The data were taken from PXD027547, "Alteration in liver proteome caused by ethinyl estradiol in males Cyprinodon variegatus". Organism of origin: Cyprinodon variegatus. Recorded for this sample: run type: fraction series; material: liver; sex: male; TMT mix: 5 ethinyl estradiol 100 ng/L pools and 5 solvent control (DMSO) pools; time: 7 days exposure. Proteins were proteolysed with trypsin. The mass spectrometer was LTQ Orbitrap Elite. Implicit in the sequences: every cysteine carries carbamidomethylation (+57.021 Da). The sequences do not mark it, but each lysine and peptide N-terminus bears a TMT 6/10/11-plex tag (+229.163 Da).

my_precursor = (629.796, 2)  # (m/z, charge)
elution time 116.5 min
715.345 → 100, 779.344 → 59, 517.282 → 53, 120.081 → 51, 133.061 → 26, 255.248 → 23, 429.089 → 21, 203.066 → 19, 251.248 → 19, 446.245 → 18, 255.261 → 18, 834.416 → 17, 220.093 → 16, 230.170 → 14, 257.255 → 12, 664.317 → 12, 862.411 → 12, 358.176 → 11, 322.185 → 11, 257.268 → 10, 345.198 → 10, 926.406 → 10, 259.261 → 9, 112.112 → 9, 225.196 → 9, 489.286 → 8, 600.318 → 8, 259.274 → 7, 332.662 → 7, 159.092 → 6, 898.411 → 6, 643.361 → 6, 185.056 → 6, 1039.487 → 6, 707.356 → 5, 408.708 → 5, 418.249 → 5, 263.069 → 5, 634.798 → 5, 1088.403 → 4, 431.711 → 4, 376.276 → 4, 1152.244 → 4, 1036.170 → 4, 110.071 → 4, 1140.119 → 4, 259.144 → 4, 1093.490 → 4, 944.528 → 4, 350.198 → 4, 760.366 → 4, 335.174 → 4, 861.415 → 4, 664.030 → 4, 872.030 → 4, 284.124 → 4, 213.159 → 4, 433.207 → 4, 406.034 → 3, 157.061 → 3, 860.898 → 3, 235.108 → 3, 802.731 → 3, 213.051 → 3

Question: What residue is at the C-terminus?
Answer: Asparagine, symbol N.

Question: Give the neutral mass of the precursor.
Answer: 1257.577 Da, found by subtracting 1.00728 from the m/z and multiplying the difference by 2.

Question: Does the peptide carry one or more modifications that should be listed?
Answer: Yes. Modification list: oxidation on M4.

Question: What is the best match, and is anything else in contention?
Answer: DTAM[+15.9949]DFLSN
ID confidence: high, 99%
Other possibilities: n/a

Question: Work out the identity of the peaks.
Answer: 715.345 (b5-CH4SO), 779.344 (b5), 517.282 (b3), 120.081 (imm. F), 133.061 (y1), 203.066 (y2-NH3), 446.245 (b2), 220.093 (y2), 230.170 (whole tag), 664.317 (b4), 862.411 (b6-CH4SO), 345.198 (b1), 926.406 (b6), 489.286 (a3), 600.318 (b4-CH4SO), 1039.487 (b7), 418.249 (a2)